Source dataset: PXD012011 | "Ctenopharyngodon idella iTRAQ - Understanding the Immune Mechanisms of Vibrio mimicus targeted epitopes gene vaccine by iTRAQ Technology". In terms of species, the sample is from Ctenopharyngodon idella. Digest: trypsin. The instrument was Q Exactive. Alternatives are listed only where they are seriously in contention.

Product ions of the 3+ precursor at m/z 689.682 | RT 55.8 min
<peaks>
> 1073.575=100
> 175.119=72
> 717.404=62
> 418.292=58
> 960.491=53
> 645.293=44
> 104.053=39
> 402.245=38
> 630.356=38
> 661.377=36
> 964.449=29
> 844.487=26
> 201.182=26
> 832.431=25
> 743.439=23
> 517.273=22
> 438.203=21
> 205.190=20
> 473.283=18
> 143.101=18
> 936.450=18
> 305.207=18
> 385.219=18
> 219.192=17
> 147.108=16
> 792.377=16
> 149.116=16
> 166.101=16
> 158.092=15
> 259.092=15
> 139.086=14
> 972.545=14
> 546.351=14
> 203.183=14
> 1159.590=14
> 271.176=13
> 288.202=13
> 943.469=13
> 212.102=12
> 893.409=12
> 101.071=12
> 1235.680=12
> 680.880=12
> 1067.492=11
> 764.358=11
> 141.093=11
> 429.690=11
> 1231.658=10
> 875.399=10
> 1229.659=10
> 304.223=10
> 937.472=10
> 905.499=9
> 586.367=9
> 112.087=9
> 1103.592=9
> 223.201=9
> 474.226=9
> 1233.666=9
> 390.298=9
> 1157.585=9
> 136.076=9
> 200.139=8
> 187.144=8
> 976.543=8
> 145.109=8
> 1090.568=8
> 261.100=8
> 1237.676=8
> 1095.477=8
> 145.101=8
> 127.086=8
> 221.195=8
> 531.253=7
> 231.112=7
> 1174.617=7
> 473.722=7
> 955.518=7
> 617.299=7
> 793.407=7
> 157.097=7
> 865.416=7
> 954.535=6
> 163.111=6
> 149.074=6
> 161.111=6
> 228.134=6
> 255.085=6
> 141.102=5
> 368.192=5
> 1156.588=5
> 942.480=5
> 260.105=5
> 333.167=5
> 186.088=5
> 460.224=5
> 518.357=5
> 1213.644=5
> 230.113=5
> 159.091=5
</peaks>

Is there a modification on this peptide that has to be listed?
Modifications to report: none.

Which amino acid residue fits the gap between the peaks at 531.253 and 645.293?
gap=114.040; residue=asparagine (N); residue mass=114.043

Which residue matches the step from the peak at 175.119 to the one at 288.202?
The gap amounts to 113.083; the matching residue is leucine or isoleucine (L/I) at residue mass 113.084.

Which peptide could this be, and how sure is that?
RETSGNFTAMQTLLDNLR (0.99)

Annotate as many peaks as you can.
101.071 immonium Q
104.053 immonium M
112.087 immonium R-NH3
158.092 y1-NH3+
175.119 y1+
271.176 y2-NH3+
288.202 y2+
385.219 y3-NH3+
402.245 y3+
438.203 b8-H2O++
473.722 b9-H2O++
474.226 b4+
517.273 y4+
531.253 b5+
617.299 a6+
630.356 y5+
645.293 b6+
743.439 y6+
844.487 y7+
865.416 a8+
875.399 b8-H2O+
893.409 b8+
936.450 a9+
954.535 y8-H2O+
955.518 y8-NH3+
964.449 b9+
972.545 y8+
1067.492 a10+
1095.477 b10+
1103.592 y9+
1157.585 y10-NH3+
1174.617 y10+

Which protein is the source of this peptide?
Mitochondrial antiviral-signaling protein (IPS-1, X5A4D8), residues 48 to 65.

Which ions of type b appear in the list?
b4, b5, b6, b8, b9 and b10.

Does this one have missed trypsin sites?
The peptide has 1, after R1.